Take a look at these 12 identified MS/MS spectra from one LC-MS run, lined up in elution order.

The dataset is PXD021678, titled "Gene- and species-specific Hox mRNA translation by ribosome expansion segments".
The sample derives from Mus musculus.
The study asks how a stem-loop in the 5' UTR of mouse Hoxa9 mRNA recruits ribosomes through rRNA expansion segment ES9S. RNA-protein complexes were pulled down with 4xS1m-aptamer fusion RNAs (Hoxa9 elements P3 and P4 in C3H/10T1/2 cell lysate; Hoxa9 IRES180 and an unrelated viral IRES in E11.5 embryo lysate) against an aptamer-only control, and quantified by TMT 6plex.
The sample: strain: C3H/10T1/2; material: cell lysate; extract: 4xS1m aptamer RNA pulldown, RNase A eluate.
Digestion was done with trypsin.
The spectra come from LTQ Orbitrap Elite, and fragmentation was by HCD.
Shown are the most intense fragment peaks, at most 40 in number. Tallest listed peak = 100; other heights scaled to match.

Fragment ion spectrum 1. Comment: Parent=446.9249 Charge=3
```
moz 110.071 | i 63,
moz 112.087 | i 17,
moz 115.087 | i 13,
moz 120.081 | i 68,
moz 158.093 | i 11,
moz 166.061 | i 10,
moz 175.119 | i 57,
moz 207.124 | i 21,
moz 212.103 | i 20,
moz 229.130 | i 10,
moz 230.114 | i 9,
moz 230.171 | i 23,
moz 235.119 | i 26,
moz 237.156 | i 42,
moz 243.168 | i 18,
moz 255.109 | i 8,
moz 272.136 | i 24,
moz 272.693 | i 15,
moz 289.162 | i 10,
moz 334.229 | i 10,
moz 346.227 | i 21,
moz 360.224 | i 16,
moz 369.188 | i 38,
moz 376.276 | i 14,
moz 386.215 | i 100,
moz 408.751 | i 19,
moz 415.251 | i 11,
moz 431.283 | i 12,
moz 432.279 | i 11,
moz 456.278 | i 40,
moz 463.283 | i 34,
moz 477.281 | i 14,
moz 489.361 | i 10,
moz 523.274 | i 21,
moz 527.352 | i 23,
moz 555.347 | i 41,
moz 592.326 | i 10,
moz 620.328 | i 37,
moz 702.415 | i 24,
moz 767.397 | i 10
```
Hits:
* [+229.1629]-SRVFPHPNR (99%)
Chemical formula: C57[13C]4H96N19[15N]O14
Monoisotopic mass: 1337.7519 Da
Mass error: +0.7 ppm
Order taken from the database: S1-R2
Annotation: y1 = 175.119, y2 = 289.162, y3 = 386.215, y4 = 523.274, y5 = 620.328, y6 = 767.397, b2 2+ = 237.156, b4 2+ = 360.224, b5 2+ = 408.751, b6 2+ = 477.281, y1-NH3 = 158.093, y2-NH3 = 272.136, y3-NH3 = 369.188, b2-NH3 = 456.278, b3-NH3 = 555.347, b4-NH3 = 702.415, int PH-CO = 207.124, int PN = 212.103, int PH = 235.119, imm. H = 110.071, imm. R-NH3 = 112.087, imm. F = 120.081, whole tag = 230.171

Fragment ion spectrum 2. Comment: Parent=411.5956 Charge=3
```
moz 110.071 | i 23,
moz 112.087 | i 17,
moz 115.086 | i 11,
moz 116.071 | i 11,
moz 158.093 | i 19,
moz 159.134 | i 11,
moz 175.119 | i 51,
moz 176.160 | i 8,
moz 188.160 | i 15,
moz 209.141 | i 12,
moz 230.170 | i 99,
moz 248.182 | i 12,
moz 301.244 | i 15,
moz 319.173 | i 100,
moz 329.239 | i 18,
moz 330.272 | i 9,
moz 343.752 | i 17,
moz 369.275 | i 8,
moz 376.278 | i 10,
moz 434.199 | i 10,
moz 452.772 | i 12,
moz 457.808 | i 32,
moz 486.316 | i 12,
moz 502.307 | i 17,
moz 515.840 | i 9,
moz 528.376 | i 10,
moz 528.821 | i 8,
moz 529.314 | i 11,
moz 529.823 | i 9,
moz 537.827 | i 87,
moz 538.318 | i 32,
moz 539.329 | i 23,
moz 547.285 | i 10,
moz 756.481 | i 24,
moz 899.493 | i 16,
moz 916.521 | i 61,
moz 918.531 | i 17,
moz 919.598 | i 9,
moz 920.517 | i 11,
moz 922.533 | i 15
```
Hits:
* [+229.1629]-VK[+229.1629]LDGSR (99%)
Chemical formula: C48[13C]8H99N13[15N]2O15
Monoisotopic mass: 1231.7654 Da
Mass error: -0.4 ppm
Order taken from the database: none
Annotation: y1 = 175.119, y3 = 319.173, y4 = 434.199, y5 = 547.285, y6 2+ = 452.772, b1 = 329.239, b2 2+ = 343.752, b4 2+ = 457.808, b5 2+ = 486.316, y1-NH3 = 158.093, a1 = 301.244, imm. R-NH3 = 112.087, whole tag = 230.170

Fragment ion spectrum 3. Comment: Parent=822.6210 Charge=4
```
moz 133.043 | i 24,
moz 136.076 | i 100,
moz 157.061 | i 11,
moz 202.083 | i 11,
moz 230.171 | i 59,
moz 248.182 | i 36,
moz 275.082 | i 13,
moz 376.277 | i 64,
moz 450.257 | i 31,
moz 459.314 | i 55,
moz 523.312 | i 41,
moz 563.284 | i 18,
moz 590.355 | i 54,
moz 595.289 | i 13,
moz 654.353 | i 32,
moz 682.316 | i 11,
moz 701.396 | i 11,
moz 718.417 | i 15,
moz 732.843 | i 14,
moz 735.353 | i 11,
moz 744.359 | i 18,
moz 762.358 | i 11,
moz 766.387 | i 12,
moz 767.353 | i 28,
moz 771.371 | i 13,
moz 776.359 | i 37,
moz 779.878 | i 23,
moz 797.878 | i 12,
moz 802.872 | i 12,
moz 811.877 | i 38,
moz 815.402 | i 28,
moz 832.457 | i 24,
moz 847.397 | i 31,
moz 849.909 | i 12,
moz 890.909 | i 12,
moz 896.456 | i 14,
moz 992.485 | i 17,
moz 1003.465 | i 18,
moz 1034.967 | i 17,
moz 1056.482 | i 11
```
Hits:
* [+229.1629]-FERQHM[+15.9949]DSSTSAASSSNYC[+57.0215]NQMM[+15.9949]K[+229.1629] (95%)
Chemical formula: C127[13C]8H213N37[15N]2O48S4
Monoisotopic mass: 3286.4517 Da
Mass error: +1.0 ppm
Order taken from the database: F1-D7, S15-N17, N20-Q21
Annotation: y1 = 376.277, y2 = 523.312, y3 = 654.353, y5 = 896.456, y6 = 1056.482, b7 2+ = 595.289, b9 2+ = 682.316, b10 2+ = 732.843, b11 2+ = 776.359, b12 2+ = 811.877, b13 2+ = 847.397, b14 2+ = 890.909, b17 2+ = 1034.967, y2-CH4SO = 459.314, y3-CH4SO = 590.355, y4-CH4SO = 718.417, y5-CH4SO = 832.457, y6-CH4SO = 992.485, b11-H2O 2+ = 767.353, b12-H2O 2+ = 802.872, int SN = 202.083, int C[+57.0215]N = 275.082, imm. C(cam) = 133.043, imm. Y = 136.076, whole tag = 230.171

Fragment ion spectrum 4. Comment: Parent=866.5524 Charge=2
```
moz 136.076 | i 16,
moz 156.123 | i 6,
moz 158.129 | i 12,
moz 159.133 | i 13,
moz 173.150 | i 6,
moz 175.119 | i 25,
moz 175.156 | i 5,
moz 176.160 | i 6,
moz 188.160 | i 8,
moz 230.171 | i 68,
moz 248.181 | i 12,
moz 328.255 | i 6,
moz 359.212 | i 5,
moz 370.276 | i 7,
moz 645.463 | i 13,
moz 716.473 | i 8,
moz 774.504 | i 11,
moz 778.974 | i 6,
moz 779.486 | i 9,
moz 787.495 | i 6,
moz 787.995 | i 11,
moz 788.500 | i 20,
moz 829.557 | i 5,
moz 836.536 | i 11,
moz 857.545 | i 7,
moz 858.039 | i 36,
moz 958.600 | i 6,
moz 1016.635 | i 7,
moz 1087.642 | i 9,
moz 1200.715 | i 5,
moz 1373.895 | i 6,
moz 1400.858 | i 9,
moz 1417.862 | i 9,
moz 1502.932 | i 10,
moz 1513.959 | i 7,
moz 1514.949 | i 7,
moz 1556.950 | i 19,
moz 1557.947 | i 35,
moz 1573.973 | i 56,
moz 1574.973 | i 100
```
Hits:
* [+229.1629]-EK[+229.1629]LEELK[+229.1629]R (99%)
Chemical formula: C69[13C]12H141N16[15N]3O21
Monoisotopic mass: 1731.0863 Da
Mass error: +2.3 ppm
Order taken from the database: none
Annotation: y1 = 175.119, y3 = 645.463, y4 = 774.504, y6 = 1016.635, y7 = 1373.895, b1 = 359.212, b2 = 716.473, b3 = 829.557, b4 = 958.600, b5 = 1087.642, b6 = 1200.715, precursor-H2O 2+ = 857.545, precursor-NH3 2+ = 858.039, whole tag = 230.171

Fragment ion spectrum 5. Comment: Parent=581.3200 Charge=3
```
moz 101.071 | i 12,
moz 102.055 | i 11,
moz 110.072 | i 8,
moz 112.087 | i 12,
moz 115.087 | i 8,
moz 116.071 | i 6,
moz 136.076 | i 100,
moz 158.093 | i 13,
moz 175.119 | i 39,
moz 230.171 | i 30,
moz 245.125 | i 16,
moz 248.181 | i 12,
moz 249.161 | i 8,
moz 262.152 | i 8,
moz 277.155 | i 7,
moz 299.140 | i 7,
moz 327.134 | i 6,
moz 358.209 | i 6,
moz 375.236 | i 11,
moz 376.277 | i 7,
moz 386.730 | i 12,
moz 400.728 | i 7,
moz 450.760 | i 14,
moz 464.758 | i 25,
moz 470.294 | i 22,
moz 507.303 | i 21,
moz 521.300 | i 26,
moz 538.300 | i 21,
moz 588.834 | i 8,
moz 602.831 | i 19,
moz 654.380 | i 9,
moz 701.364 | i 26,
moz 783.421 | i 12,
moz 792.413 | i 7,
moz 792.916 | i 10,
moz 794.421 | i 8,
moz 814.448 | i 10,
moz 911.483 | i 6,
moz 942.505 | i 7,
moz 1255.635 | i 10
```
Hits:
* [+229.1629]-TRPSEQLYYLSR (99%)
Chemical formula: C75[13C]4H125N20[15N]O23
Monoisotopic mass: 1740.9362 Da
Mass error: +1.1 ppm
Order taken from the database: T1-R2, P3-E5
Annotation: y1 = 175.119, y2 = 262.152, y3 = 375.236, y4 = 538.300, y5 = 701.364, y6 = 814.448, y7 = 942.505, y10 = 1255.635, b5 2+ = 400.728, b6 2+ = 464.758, b7 2+ = 521.300, b8 2+ = 602.831, y1-NH3 = 158.093, y2-NH3 = 245.125, y3-NH3 = 358.209, b2-NH3 = 470.294, b4-NH3 = 654.380, b5-NH3 = 783.421, b6-NH3 = 911.483, int LY-CO = 249.161, int LY = 277.155, int YY-CO = 299.140, int YY = 327.134, imm. Q = 101.071, imm. E = 102.055, imm. R-NH3 = 112.087, imm. Y = 136.076, whole tag = 230.171

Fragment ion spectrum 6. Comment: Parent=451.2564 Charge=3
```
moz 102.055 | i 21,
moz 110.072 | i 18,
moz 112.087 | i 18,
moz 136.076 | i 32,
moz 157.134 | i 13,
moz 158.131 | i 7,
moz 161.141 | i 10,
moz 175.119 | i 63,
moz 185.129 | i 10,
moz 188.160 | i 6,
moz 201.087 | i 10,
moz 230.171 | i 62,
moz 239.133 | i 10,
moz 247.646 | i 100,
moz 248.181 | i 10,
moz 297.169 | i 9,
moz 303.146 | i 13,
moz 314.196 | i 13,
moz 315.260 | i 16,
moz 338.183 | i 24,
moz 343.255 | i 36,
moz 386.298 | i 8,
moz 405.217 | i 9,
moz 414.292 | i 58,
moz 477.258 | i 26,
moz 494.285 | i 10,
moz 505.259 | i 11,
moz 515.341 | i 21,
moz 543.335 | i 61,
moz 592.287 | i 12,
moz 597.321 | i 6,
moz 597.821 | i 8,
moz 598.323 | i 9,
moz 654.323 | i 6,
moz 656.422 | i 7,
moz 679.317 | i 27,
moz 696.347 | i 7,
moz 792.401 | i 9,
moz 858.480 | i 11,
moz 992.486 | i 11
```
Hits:
* [+229.1629]-LAELSDYRR (99%)
Chemical formula: C56[13C]4H99N16[15N]O18
Monoisotopic mass: 1350.7459 Da
Mass error: +1.1 ppm
Order taken from the database: S5-D6, Y7-R8
Annotation: y1 = 175.119, y3 = 494.285, y3 2+ = 247.646, y5 = 696.347, y6 2+ = 405.217, y8 2+ = 505.259, b1 = 343.255, b2 = 414.292, b3 = 543.335, b4 = 656.422, b6 = 858.480, y2-NH3 = 314.196, y3-NH3 = 477.258, y3-NH3 2+ = 239.133, y4-NH3 = 592.287, y5-NH3 = 679.317, y6-NH3 = 792.401, y8-NH3 = 992.486, a1 = 315.260, a2 = 386.298, a3 = 515.341, int AE = 201.087, imm. E = 102.055, imm. R-NH3 = 112.087, imm. Y = 136.076, whole tag = 230.171

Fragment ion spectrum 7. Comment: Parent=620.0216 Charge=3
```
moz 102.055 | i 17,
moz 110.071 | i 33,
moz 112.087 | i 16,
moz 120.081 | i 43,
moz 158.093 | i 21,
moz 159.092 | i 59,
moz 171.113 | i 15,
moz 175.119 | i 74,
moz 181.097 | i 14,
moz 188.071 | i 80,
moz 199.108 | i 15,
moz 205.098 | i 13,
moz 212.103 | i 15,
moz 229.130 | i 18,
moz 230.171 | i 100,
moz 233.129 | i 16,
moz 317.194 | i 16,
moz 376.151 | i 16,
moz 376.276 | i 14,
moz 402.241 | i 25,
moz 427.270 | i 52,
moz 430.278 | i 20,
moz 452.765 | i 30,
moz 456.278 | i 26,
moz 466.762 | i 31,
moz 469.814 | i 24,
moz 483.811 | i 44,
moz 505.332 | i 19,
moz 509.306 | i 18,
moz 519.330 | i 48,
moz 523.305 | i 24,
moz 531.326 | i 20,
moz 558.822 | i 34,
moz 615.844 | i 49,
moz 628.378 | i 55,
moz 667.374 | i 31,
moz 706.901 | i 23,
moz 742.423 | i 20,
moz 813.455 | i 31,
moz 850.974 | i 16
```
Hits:
* [+229.1629]-SRPNFTIANPTLAAR (99%)
Chemical formula: C79[13C]4H137N24[15N]O23
Monoisotopic mass: 1857.0424 Da
Mass error: +0.3 ppm
Order taken from the database: S1-T6
Annotation: y1 = 175.119, y3 = 317.194, y4 = 430.278, y5 = 531.326, y6 = 628.378, y7 = 742.423, y8 = 813.455, b6 2+ = 466.762, b7 2+ = 523.305, b8 2+ = 558.822, b9 2+ = 615.844, y1-NH3 = 158.093, y2-NH3 = 229.130, b2-NH3 = 456.278, b4-NH3 = 667.374, int PT-CO = 171.113, int PT-H2O = 181.097, int PT = 199.108, int PN = 212.103, imm. R-NH3 = 112.087, imm. F = 120.081, whole tag = 230.171

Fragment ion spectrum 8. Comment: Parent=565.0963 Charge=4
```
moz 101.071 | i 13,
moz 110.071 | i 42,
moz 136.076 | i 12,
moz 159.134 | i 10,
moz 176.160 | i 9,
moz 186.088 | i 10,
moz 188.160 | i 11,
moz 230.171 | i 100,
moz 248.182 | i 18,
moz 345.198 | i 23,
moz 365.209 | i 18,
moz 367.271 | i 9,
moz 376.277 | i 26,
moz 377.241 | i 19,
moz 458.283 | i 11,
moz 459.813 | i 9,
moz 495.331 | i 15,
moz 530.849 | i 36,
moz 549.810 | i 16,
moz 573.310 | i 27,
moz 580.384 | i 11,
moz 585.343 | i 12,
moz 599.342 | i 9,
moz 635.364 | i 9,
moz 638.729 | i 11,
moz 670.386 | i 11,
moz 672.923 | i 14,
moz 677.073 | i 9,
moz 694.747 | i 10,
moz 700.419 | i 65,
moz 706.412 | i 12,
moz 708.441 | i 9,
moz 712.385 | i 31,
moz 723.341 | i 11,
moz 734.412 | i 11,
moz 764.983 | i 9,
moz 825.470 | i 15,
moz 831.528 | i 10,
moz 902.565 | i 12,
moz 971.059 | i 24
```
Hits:
* [+229.1629]-DLDRIAGQVAAANK[+229.1629]K[+229.1629] (99%)
Chemical formula: C90[13C]12H176N25[15N]3O28
Monoisotopic mass: 2256.3522 Da
Mass error: +1.7 ppm
Order taken from the database: G7-Q8, A12-N13
Annotation: y1 = 376.277, y2 2+ = 367.271, y4 2+ = 459.813, y5 2+ = 495.331, y6 2+ = 530.849, y7 2+ = 580.384, y9 2+ = 672.923, y10 2+ = 708.441, y11 2+ = 764.983, b1 = 345.198, b2 = 458.283, b3 = 573.310, b4 2+ = 365.209, b8 2+ = 549.810, b9 2+ = 599.342, b11 2+ = 670.386, b4-NH3 = 712.385, b5-NH3 = 825.470, int GQ = 186.088, imm. Q = 101.071, whole tag = 230.171

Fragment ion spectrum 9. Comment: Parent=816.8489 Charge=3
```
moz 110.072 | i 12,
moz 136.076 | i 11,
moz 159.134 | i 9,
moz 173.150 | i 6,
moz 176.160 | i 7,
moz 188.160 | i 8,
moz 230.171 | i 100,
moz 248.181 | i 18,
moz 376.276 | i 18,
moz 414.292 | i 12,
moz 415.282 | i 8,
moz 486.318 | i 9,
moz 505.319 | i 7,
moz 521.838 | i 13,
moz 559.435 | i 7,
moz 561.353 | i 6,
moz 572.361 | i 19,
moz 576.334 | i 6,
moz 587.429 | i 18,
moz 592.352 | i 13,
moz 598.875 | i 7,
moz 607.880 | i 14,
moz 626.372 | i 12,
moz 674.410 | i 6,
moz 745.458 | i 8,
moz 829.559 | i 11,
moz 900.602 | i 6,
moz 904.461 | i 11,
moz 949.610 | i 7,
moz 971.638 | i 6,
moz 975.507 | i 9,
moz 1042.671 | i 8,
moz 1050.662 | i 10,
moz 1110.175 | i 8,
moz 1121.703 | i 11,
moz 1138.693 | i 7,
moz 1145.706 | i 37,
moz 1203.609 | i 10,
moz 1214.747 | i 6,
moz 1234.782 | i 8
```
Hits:
* [+229.1629]-K[+229.1629]LEAAATALATK[+229.1629]SEK[+229.1629] (99%)
Chemical formula: C98[13C]16H198N22[15N]4O31
Monoisotopic mass: 2447.5135 Da
Mass error: +4.7 ppm
Order taken from the database: L2-E3
Annotation: y1 = 376.276, y2 = 505.319, y3 = 592.352, y4 = 949.610, y5 = 1050.662, y6 = 1121.703, y6 2+ = 561.353, y7 = 1234.782, b1 = 587.429, b3 = 829.559, b3 2+ = 415.282, b4 = 900.602, b5 = 971.638, b5 2+ = 486.318, b6 = 1042.671, b6 2+ = 521.838, b7 2+ = 572.361, b8 = 1214.747, b8 2+ = 607.880, b8-H2O 2+ = 598.875, a1 = 559.435, whole tag = 230.171

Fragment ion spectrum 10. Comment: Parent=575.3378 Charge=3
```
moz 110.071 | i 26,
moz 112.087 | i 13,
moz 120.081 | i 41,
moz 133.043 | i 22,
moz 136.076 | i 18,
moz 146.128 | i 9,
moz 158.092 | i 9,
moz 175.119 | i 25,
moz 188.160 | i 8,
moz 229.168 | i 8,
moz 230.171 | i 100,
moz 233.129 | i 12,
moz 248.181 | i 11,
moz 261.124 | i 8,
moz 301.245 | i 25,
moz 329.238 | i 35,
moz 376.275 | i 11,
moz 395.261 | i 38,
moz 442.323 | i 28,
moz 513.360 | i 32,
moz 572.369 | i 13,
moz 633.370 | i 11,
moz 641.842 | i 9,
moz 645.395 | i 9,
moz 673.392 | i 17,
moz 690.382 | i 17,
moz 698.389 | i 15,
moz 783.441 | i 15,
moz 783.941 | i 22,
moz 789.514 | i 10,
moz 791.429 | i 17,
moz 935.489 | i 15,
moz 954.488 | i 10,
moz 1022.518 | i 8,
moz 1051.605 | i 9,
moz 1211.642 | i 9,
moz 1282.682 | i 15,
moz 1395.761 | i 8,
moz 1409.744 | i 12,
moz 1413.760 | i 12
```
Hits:
* [+229.1629]-VIAC[+57.0215]FDSLK[+229.1629]GR (99%)
Chemical formula: C71[13C]8H132N18[15N]2O20S
Monoisotopic mass: 1722.9857 Da
Mass error: +3.4 ppm
Order taken from the database: F5-D6, L8-G10
Annotation: y1 = 175.119, y5 = 789.514, y5 2+ = 395.261, y7 = 1051.605, y8 = 1211.642, y9 = 1282.682, y9 2+ = 641.842, y10 = 1395.761, y10 2+ = 698.389, b1 = 329.238, b2 = 442.323, b3 = 513.360, b4 = 673.392, b6 = 935.489, b7 = 1022.518, y1-NH3 = 158.092, y3-NH3 = 572.369, a1 = 301.245, a4 = 645.395, imm. R-NH3 = 112.087, imm. F = 120.081, imm. C(cam) = 133.043, whole tag = 230.171

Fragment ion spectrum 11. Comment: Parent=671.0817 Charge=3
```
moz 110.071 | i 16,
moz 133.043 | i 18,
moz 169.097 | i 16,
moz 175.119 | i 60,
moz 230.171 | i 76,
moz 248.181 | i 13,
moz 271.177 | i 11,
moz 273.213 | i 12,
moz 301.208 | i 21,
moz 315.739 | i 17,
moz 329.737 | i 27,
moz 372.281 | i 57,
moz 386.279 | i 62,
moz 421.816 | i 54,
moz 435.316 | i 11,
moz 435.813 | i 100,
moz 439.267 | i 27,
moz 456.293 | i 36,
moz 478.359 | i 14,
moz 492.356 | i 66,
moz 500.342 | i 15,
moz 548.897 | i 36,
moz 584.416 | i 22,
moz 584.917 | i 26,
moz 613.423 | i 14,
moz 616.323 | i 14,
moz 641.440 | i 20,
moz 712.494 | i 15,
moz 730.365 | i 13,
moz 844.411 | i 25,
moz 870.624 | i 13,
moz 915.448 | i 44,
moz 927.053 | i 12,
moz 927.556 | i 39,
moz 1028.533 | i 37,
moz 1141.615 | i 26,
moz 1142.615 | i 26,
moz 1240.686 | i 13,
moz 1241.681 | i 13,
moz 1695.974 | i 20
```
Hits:
* [+229.1629]-AK[+229.1629]LVILANNC[+57.0215]PALR (99%)
Chemical formula: C84[13C]8H161N23[15N]2O22S
Monoisotopic mass: 2010.2178 Da
Mass error: +2.7 ppm
Order taken from the database: P11-L13
Annotation: y1 = 175.119, y4 = 456.293, y5 = 616.323, y6 = 730.365, y7 = 844.411, y8 = 915.448, y9 = 1028.533, y10 = 1141.615, y11 = 1240.686, b1 = 301.208, b2 2+ = 329.737, b3 2+ = 386.279, b4 = 870.624, b4 2+ = 435.813, b5 2+ = 492.356, b6 2+ = 548.897, b7 2+ = 584.416, b8 2+ = 641.440, y2-NH3 = 271.177, y4-NH3 = 439.267, a1 = 273.213, int PA = 169.097, imm. C(cam) = 133.043, whole tag = 230.171, b7 2+ 13C = 584.917, y10 13C = 1142.615, y11 13C = 1241.681

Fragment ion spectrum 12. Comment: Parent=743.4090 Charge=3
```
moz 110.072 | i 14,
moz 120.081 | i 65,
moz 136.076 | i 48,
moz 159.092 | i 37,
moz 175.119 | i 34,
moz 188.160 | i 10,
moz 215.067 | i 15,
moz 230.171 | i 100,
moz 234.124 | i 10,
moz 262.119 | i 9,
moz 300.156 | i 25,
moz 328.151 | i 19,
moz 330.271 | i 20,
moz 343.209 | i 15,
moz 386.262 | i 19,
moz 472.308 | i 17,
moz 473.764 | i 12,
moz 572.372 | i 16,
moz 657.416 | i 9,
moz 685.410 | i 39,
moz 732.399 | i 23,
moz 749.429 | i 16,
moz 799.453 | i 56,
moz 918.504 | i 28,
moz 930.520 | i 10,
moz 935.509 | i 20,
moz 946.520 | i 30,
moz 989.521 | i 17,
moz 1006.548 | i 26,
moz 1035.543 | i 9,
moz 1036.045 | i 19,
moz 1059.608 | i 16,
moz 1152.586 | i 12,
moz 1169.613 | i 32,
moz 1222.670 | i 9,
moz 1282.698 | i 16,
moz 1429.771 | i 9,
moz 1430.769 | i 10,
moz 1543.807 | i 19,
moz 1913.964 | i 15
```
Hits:
* [+42.0106]-GDIK[+229.1629]NFLYAWC[+57.0215]GK[+229.1629]R (99%)
Chemical formula: C97[13C]8H160N24[15N]2O25S
Monoisotopic mass: 2227.1978 Da
Mass error: +3.3 ppm
Order taken from the database: G1-D2, C11-K13
Annotation: y1 = 175.119, y4 = 749.429, y5 = 935.509, y6 = 1006.548, y7 = 1169.613, y8 = 1282.698, y9 = 1429.771, y10 = 1543.807, b2 = 215.067, b3 = 328.151, b4 = 685.410, b4 2+ = 343.209, b5 = 799.453, b6 = 946.520, b6 2+ = 473.764, b7 = 1059.608, b8 = 1222.670, y3-NH3 = 572.372, y4-NH3 = 732.399, y6-NH3 = 989.521, y7-NH3 = 1152.586, a3 = 300.156, a4 = 657.416, int NF-CO = 234.124, int NF = 262.119, int K[+229.1629]N = 472.308, imm. F = 120.081, imm. Y = 136.076, imm. W = 159.092, whole tag = 230.171, y9 13C = 1430.769